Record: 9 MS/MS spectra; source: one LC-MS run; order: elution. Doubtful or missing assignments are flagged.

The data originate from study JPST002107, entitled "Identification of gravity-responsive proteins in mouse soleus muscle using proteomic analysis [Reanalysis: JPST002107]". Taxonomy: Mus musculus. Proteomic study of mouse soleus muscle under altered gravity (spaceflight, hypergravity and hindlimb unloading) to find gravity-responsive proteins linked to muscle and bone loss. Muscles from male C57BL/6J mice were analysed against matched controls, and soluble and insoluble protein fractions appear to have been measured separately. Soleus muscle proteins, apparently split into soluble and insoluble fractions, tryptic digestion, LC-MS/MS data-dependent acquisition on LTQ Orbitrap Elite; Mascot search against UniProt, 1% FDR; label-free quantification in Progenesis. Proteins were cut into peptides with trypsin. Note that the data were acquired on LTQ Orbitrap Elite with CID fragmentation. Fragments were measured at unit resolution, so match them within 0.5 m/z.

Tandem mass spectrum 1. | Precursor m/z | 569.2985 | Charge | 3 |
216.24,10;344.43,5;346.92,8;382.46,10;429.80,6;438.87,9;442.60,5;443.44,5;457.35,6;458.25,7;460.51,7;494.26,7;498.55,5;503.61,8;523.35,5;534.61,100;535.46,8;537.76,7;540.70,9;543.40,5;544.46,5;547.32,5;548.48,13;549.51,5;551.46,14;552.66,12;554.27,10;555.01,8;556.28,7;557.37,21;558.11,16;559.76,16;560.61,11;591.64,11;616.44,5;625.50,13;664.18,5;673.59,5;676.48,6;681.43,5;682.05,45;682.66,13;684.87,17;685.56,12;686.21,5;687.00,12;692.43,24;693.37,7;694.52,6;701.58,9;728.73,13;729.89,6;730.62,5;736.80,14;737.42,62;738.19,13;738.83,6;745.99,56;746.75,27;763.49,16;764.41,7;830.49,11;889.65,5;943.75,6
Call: SKQLEDELATMQK[+57.0215]K 65%; else SKQLEDELATMQKK[+57.0215] 5%
Same sequence; the site is what is uncertain.
Identified fragments, assuming the first: {"460.51": "y_3", "692.43": "y_5", "346.92": "y_5 2+", "763.49": "y_6", "382.46": "y_6 2+", "438.87": "y_7 2+", "503.61": "y_8 2+", "625.50": "y_10 2+", "682.05": "y_11 2+", "745.99": "y_12 2+", "540.70": "y_13 3+", "216.24": "b_2", "457.35": "b_4", "701.58": "b_6", "830.49": "b_7", "693.37": "y_5 13C", "764.41": "y_6 13C"}

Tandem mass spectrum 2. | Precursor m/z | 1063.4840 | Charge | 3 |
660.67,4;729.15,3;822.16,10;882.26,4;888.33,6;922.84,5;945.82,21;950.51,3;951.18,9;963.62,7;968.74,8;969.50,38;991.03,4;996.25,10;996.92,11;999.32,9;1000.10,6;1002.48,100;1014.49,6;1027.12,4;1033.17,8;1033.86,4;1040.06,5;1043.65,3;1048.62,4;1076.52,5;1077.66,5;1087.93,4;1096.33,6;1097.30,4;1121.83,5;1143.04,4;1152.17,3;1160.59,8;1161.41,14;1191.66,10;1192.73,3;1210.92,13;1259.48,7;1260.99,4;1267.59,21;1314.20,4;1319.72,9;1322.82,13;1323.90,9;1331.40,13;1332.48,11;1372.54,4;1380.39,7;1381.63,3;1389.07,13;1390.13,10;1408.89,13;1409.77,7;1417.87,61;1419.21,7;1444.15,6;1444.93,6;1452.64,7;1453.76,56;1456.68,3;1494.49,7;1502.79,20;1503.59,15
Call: AIVAGDQN[+0.9840]VEYKGTVWHKDC[+57.0215]FTC[+57.0215]SNC[+57.0215]K 80%; else AIVAGDQ[+0.9840]NVEYKGTVWHKDC[+57.0215]FTC[+57.0215]SNC[+57.0215]K 5%
Same sequence; the site is what is uncertain.
Source protein: Four and a half LIM domains protein 1 (Fhl1, P97447)
Identified fragments, assuming the first: {"1076.52": "y_8", "1191.66": "y_9", "1319.72": "y_10", "1456.68": "y_11", "822.16": "y_12 2+", "950.51": "y_15 2+", "1096.33": "y_17 2+", "1160.59": "y_18 2+", "1267.59": "y_20 2+", "1389.07": "y_22 2+", "1417.87": "y_23 2+", "945.82": "y_23 3+", "969.50": "y_24 3+", "1502.79": "y_25 2+", "1002.48": "y_25 3+", "1210.92": "b_21 2+", "1322.82": "y_21-H2O 2+", "1408.89": "y_23-H2O 2+", "1192.73": "y_9 13C"}

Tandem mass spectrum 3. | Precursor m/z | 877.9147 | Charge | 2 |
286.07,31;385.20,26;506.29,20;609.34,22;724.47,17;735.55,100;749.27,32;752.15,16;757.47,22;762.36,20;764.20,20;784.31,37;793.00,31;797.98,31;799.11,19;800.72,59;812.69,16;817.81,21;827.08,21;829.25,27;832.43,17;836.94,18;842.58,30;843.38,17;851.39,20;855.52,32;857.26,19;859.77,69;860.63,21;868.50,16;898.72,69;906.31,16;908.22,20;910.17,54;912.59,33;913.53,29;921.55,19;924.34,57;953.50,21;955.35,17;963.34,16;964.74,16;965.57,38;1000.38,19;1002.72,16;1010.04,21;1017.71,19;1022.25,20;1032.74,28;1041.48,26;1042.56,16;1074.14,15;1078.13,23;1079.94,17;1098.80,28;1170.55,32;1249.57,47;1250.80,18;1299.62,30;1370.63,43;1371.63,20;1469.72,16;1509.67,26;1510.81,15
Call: [+57.0215]-IDVAEEEKYDMEVK 85%
Modifications: carbamidomethylation on the N-terminus
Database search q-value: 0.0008
Source protein: Troponin I, fast skeletal muscle (Tnni2, P13412)
Order taken from the database: Y9-D10, M11-E12, V13-K14
Identified fragments: {"506.29": "y_4", "784.31": "y_6", "912.59": "y_7", "1041.48": "y_8", "1170.55": "y_9", "1299.62": "y_10", "1370.63": "y_11", "1469.72": "y_12", "735.55": "y_12 2+", "793.00": "y_13 2+", "286.07": "b_2", "385.20": "b_3", "1249.57": "b_10", "1509.67": "b_12", "953.50": "b_8-H2O", "1042.56": "y_8 13C", "1371.63": "y_11 13C", "1510.81": "b_12 13C"}

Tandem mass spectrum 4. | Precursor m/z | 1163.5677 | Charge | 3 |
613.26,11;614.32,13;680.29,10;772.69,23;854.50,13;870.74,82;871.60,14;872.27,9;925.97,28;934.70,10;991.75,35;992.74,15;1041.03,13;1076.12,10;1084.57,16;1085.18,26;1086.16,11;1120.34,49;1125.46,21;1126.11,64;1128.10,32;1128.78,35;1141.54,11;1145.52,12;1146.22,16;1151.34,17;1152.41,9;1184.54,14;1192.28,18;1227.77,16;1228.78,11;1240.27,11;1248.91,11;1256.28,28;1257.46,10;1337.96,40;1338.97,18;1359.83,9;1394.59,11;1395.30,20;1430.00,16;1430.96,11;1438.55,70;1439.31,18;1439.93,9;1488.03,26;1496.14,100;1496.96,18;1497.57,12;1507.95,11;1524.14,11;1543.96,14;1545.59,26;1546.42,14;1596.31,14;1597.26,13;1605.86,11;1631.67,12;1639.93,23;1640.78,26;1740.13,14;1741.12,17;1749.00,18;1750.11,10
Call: IPSTVDSN[+0.9840]YQQSSVNQPVNAMSSQAANARPTPK 50%; else IPSTVDSNYQ[+0.9840]QSSVNQPVNAMSSQAANARPTPK 15%; else IPSTVDSNYQQ[+0.9840]SSVNQPVNAMSSQAANARPTPK 10%; else IPSTVDSNYQQSSVNQPVNAMSSQ[+0.9840]AANARPTPK 5%
Same sequence; the site is what is uncertain.
Source protein: Myotilin (Myot, Q9JIF9)
Identified fragments, assuming the first: {"854.50": "y_8", "1227.77": "y_12", "614.32": "y_12 2+", "1543.96": "y_15", "772.69": "y_15 2+", "870.74": "y_17 2+", "934.70": "y_18 2+", "991.75": "y_19 2+", "1041.03": "y_20 2+", "1084.57": "y_21 2+", "1128.10": "y_22 2+", "1192.28": "y_23 2+", "1256.28": "y_24 2+", "1337.96": "y_25 2+", "1395.30": "y_26 2+", "1438.55": "y_27 2+", "1496.14": "y_28 2+", "1545.59": "y_29 2+", "1596.31": "y_30 2+", "1639.93": "y_31 2+", "1126.11": "y_32 3+", "613.26": "b_6", "1524.14": "b_29 2+", "1228.78": "y_12 13C"}

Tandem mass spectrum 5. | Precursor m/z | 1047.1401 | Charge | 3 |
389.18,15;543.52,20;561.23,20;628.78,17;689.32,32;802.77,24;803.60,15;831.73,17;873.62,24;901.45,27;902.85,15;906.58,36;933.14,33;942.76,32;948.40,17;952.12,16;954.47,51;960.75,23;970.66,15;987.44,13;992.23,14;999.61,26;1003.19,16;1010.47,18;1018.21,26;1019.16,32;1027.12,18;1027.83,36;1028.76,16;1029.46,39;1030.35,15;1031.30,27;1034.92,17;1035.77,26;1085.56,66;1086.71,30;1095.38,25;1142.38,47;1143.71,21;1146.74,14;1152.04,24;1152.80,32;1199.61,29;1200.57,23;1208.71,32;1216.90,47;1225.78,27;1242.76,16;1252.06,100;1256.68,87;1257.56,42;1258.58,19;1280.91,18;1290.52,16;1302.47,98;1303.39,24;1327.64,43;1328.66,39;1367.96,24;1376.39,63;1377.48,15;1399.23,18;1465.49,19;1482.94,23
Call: MEQFTAQ[+0.9840]NEEEKTGGMAGGGPDALQTDGLR 50%; else MEQFTAQN[+0.9840]EEEKTGGMAGGGPDALQTDGLR 35%
Same sequence; the site is what is uncertain.
Source protein: Synaptopodin-2 (Synpo2, Q91YE8)
Identified fragments, assuming the first: {"561.23": "y_5", "689.32": "y_6", "873.62": "y_8", "1085.56": "y_10", "543.52": "y_10 2+", "1142.38": "y_11", "1199.61": "y_12", "1256.68": "y_13", "628.78": "y_13 2+", "1327.64": "y_14", "901.45": "y_19 2+", "1095.38": "y_22 2+", "1152.04": "y_23 2+", "1216.90": "y_24 2+", "1252.06": "y_25 2+", "1302.47": "y_26 2+", "1376.39": "y_27 2+", "960.75": "y_28 3+", "389.18": "b_3", "942.76": "b_17 2+", "999.61": "b_19 2+", "1027.83": "b_20 2+", "1290.52": "b_25 2+", "1019.16": "b_20-H2O 2+", "1086.71": "y_10 13C", "1200.57": "y_12 13C", "1257.56": "y_13 13C", "1328.66": "y_14 13C"}

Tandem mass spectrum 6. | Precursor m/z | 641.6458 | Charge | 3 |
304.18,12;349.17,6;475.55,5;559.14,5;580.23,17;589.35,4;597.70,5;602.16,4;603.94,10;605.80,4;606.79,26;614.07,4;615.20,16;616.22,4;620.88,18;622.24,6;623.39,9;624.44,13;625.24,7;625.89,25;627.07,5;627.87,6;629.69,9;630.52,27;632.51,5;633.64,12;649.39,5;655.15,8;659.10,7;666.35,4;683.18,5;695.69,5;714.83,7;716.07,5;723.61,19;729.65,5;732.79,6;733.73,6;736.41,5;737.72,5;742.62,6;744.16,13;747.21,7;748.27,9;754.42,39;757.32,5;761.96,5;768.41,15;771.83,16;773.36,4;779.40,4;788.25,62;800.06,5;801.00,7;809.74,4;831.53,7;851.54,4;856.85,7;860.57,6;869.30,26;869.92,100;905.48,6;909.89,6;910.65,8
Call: NAYEESLEHLETFK[+57.0215]R 20%; else NAYEESLEH[+57.0215]LETFKR 20%; else NAYEESLE[+57.0215]HLETFKR 10%; else NAYEESLEHLE[+57.0215]TFKR 10%
Same sequence; the site is what is uncertain.
Identified fragments, assuming the first: {"615.20": "y_9 2+", "723.61": "y_11 2+", "788.25": "y_12 2+", "869.92": "y_13 2+", "580.23": "y_13 3+", "603.94": "y_14 3+", "349.17": "b_3"}

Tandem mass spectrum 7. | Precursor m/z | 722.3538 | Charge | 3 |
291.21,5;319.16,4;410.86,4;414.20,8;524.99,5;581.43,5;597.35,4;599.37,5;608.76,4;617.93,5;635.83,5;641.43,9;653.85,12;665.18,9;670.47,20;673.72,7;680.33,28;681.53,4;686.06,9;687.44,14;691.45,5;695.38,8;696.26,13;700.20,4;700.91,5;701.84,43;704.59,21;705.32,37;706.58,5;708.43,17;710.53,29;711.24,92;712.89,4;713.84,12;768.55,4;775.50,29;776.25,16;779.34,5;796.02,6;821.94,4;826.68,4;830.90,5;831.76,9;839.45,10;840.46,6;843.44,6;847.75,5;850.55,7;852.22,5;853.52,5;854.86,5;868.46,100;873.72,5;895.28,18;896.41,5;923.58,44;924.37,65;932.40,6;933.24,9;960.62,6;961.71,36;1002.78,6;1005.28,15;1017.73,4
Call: R[+0.9840]SGEGQEDAGELDFSGLLKR 95%
Modifications: citrullination on R1
Source protein: Myosin-binding protein C, slow-type (Mybpc1, A0A571BEN1)
Order taken from the database: R1-G5, G10-R20
Identified fragments: {"617.93": "y_11 2+", "653.85": "y_12 2+", "711.24": "y_13 2+", "775.50": "y_14 2+", "839.45": "y_15 2+", "701.84": "y_13-H2O 2+", "414.20": "b_4-NH3"}

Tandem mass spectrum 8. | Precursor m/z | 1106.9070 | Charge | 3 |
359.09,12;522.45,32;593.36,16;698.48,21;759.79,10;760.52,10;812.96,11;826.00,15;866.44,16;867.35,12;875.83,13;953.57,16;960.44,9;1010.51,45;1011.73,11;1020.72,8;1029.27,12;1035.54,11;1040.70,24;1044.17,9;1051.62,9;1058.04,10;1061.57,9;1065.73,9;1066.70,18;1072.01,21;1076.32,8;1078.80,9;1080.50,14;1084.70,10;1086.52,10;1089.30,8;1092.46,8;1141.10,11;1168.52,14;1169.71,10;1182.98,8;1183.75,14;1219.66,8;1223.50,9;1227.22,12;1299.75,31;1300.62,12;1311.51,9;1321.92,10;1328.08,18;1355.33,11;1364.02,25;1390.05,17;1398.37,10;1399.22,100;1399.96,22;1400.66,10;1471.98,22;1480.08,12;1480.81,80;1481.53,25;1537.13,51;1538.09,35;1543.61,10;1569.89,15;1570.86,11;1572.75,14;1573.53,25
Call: not identified

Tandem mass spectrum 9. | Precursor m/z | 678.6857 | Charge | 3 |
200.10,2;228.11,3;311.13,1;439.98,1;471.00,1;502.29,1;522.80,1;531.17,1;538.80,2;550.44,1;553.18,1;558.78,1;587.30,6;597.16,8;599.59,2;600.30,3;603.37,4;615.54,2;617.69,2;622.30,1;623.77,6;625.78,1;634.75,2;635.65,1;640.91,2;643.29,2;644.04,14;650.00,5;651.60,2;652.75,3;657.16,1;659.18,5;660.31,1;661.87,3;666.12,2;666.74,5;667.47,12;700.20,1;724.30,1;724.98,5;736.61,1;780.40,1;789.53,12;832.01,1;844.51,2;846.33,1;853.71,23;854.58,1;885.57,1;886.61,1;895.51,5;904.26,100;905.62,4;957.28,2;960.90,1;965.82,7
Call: NLTEEMAGLDETIAK[+57.0215]LTK 60%; else NLTEEMAGLDETIAKLTK[+57.0215] 5%
Same sequence; the site is what is uncertain.
Identified fragments, assuming the first: {"623.77": "y_11 2+", "659.18": "y_12 2+", "853.71": "y_15 2+", "904.26": "y_16 2+", "603.37": "y_16 3+", "640.91": "y_17 3+", "228.11": "b_2", "587.30": "b_5", "650.00": "y_12-H2O 2+", "644.04": "b_12-H2O 2+"}